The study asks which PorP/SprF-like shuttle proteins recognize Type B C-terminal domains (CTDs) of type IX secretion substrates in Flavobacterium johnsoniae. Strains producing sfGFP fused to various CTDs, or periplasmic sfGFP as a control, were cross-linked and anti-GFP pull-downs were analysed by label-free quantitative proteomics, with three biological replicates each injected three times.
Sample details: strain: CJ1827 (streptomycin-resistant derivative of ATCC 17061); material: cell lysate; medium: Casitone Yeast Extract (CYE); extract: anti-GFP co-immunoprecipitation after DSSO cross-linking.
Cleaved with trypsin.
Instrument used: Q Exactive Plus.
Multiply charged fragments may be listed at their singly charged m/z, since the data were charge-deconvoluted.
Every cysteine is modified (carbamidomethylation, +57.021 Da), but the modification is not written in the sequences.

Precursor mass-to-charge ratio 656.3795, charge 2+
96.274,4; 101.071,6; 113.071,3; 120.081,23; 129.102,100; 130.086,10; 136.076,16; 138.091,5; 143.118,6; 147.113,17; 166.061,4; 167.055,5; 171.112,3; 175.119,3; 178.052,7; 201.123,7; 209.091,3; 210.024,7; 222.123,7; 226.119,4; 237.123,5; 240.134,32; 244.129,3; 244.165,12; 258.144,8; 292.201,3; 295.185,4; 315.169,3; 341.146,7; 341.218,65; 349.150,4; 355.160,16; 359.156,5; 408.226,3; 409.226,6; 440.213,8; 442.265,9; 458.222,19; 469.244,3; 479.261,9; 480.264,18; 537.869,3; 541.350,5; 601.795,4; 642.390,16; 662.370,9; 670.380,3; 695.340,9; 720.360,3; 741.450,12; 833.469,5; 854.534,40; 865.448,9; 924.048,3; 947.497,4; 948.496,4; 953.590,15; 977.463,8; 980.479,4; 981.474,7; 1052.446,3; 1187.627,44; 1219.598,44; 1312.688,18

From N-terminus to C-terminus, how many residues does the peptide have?
Its length is 12 residues.

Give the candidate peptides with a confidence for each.
DDKVLVTVTPPK - very strong

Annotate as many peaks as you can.
y1-18 = 129.102; y3 = 341.218; y8 = 854.534; b4 = 458.222; y1 = 147.113; y2 = 244.165; y7 = 741.450; y1-17 = 130.086; y4 = 442.265; b4-18 = 440.213; b3-18 = 341.146; y10^2 = 541.350; b3 = 359.156; b6 = 670.380

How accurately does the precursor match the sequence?
The mass error is -0.1 ppm, as the calculated m/z is 656.3796.

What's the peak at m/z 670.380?
m/z 670.380 represents b6, namely the first 6 residues (DDKVLV), charge 1+.

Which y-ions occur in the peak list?
y1, y2, y3, y4, y7, y8 and y10.

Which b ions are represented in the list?
b3, b4 and b6.